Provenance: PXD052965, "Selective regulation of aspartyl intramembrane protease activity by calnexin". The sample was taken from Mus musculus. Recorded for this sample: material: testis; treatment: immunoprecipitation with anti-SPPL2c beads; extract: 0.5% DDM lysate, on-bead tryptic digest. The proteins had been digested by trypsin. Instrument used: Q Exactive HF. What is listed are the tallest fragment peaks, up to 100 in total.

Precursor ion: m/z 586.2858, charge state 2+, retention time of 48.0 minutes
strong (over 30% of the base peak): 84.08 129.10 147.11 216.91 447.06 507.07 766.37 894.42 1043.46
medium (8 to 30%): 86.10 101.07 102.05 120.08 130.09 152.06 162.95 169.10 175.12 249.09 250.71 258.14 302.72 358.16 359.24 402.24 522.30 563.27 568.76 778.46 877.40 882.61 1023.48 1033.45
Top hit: KYNEDLDFK (prob. 99%)
PTMs: none
Error: +1.1 ppm
From protein: Chromodomain-helicase-DNA-binding protein 6 (Chd6, A3KFM7)
Protein positions: 245-253
Organism: Mus musculus
Measured neutral mass: 1170.557 Da
Order not fixed by the main ion series: Y2-N3, E4-D5, L6-F8
Ions assigned: 147.11 y1 | 522.30 y4 | 766.37 y6 | 1043.46 y8 | 129.10 y1-H2O | 130.09 y1-NH3 | 358.16 int EDL | 84.08 imm(K-NH3) | 86.10 imm(L/I) | 102.05 imm(E) | 120.08 imm(F)